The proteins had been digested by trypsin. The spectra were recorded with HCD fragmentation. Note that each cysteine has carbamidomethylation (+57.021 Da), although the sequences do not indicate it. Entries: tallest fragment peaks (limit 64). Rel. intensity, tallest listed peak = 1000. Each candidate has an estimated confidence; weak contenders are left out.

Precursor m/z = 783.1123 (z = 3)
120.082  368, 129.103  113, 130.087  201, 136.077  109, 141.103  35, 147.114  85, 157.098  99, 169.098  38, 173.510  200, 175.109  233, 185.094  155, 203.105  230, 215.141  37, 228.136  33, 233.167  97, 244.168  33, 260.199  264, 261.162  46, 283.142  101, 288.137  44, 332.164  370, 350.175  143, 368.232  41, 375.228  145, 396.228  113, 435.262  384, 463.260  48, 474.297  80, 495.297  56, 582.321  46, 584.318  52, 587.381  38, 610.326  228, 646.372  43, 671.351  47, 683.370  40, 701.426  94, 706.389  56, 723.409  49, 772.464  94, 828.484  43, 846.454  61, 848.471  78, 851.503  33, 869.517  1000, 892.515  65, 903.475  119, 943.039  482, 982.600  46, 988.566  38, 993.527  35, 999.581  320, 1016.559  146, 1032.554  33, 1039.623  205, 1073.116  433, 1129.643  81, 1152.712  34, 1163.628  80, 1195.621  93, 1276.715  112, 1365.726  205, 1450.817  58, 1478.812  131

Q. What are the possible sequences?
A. TTFITQRPSYLGLPANLVDLK
How sure: confident, 99%

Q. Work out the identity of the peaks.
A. {"120.08": "imm(F)", "129.10": "y1-H2O", "130.09": "y1-NH3", "136.08": "imm(Y)", "141.10": "int(PA-CO)", "147.11": "y1", "169.10": "int(PA)", "175.11": "a2", "185.09": "b2-H2O", "203.11": "b2", "215.14": "int(IT)", "228.14": "int(NL)", "233.17": "int(FI-CO)", "260.20": "y2", "261.16": "int(FI)", "283.14": "int(PAN)", "332.16": "b3-H2O", "350.18": "b3", "375.23": "y3", "396.23": "int(LPAN)", "435.26": "y8 2+", "463.26": "b4", "474.30": "y4", "495.30": "int(PANLV)", "587.38": "y5", "610.33": "int(PANLVD)", "683.37": "b12 2+", "701.43": "y6", "772.46": "y7", "828.48": "y15 2+", "848.47": "b7", "851.50": "y8-H2O", "869.52": "y8", "892.52": "y16 2+", "943.04": "y17 2+", "982.60": "y9", "999.58": "y18 2+", "1032.55": "b9", "1039.62": "y10", "1073.12": "y19 2+", "1152.71": "y11", "1195.62": "b10", "1365.73": "b12", "1450.82": "a13", "1478.81": "b13"}